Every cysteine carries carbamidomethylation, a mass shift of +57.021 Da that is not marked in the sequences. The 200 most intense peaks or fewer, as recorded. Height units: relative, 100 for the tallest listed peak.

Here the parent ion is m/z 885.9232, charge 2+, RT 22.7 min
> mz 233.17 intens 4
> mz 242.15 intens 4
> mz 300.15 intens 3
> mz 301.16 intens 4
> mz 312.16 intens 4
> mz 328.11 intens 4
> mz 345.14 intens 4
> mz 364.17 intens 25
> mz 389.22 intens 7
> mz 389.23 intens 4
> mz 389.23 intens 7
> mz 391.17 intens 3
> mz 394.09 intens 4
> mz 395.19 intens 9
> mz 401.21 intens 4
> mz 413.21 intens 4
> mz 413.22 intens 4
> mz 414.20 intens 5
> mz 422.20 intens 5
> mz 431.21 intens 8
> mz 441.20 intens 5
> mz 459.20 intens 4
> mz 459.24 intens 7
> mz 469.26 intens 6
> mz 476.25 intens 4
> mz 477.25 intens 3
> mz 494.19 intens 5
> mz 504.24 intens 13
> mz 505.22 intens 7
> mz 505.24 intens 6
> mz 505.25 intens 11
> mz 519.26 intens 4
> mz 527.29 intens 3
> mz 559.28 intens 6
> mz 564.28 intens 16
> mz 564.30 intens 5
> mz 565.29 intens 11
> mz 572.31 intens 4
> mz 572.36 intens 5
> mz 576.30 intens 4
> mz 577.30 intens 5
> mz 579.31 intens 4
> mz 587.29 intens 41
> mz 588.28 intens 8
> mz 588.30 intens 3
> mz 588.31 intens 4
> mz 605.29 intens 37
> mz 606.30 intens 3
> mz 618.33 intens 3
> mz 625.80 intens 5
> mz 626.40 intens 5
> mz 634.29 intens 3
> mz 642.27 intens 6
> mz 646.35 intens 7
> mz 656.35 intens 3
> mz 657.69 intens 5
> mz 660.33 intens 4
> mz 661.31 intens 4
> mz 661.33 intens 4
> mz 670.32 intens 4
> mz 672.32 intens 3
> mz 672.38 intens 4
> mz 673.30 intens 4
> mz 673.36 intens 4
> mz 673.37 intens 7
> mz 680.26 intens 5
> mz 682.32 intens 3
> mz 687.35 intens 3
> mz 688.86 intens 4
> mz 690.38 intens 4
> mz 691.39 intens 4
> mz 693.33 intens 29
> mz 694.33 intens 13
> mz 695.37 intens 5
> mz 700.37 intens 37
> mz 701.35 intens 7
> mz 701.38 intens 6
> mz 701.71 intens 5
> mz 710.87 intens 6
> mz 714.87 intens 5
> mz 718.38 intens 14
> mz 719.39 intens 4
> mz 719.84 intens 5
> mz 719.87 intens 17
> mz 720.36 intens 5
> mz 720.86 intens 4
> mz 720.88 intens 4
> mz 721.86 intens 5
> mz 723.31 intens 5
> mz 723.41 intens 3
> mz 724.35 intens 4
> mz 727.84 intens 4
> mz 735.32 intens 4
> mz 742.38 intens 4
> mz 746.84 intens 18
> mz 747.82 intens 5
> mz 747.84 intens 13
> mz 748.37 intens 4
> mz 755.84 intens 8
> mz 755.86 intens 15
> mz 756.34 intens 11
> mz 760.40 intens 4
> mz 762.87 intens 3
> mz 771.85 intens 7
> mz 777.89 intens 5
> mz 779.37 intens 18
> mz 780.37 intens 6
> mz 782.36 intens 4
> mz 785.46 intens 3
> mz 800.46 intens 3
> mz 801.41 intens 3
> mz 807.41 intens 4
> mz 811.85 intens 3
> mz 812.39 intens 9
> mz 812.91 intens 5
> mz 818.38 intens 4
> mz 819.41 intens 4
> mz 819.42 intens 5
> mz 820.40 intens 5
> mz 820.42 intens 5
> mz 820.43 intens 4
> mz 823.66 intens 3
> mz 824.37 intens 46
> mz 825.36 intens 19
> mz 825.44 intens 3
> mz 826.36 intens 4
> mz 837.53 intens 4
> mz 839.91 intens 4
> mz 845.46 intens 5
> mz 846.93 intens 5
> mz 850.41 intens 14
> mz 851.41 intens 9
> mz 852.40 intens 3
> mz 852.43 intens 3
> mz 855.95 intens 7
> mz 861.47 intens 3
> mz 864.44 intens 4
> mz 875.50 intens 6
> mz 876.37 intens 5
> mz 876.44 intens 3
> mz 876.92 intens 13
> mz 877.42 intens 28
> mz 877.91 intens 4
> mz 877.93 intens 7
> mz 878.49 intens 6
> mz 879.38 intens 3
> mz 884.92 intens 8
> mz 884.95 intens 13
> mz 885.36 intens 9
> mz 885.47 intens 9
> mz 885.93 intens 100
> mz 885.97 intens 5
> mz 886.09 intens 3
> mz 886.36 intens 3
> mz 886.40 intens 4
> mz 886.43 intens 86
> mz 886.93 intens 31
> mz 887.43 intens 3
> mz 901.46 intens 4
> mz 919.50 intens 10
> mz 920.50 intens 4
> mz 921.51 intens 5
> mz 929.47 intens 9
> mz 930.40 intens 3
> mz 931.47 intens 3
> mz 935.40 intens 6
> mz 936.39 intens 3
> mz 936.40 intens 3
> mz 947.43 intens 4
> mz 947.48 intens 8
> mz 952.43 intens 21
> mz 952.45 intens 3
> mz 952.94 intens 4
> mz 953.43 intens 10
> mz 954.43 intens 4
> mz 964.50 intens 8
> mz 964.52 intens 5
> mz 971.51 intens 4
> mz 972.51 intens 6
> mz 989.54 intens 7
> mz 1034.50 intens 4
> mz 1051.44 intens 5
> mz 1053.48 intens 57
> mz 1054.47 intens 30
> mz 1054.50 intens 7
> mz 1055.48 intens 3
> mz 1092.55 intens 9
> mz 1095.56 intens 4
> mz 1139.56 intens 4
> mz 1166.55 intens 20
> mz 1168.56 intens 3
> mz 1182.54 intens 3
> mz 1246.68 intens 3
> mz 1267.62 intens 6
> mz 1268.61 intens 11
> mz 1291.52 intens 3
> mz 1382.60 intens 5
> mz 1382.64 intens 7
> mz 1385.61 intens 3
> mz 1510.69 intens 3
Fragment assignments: a2 (233.17), internal-QDT (345.14), y3 (364.17), b3 (389.22), y4-H2O (459.24), a4 (476.25), y4 (477.25), b4 (504.24), y5 (564.28), y5 isotope (565.29), a5 (577.30), b5-H2O (587.29), b5-H2O isotope (588.28), b5 (605.29), b5 isotope (606.30), y11-NH3++ (625.80), a6 (690.38), y6 (693.33), y6 isotope (694.33), b6-H2O (700.37), b6-NH3 (701.35), b6-H2O isotope (701.38), b6 (718.38), b6 isotope (719.39), y13-H2O++ (746.84), y13++ (755.84), y13++ isotope (756.34), b7-H2O (801.41), y14++ (812.39), b7 (819.42), b7 isotope (820.43), y7 (824.37), p-H2O++ (876.92), p-NH3++ (877.42), p-NH3++ isotope (877.93), p++ (885.93), b8-H2O (929.47), y8-NH3 (935.40), y8-NH3 isotope (936.40), b8 (947.48), y8 (952.43), y8 isotope (953.43), y8 2nd isotope (954.43), y9 (1053.48), y9 isotope (1054.47), y9 2nd isotope (1055.48), y10 (1166.55), y11 (1267.62), y12 (1382.64), y13 (1510.69)
Match: FIQDTITQMESLCGK
ID confidence: 0.99
Modified residues: only the fixed ones
Error: -0.5 ppm
Cleavages seen: 12 of 14
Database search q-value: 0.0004
Neutral mass: 1769.832 Da
Order not fixed by the main ion series: C13-K15

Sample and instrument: The study covers Pichia kudriavzevii and Pichia kluyveri. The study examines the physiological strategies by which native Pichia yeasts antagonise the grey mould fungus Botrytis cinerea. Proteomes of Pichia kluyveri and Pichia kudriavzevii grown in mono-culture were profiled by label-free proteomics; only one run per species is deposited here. Sample details: material: cells from culture; treatment: mono-culture. Proteolysis was carried out with trypsin. Instrument of acquisition: timsTOF Pro.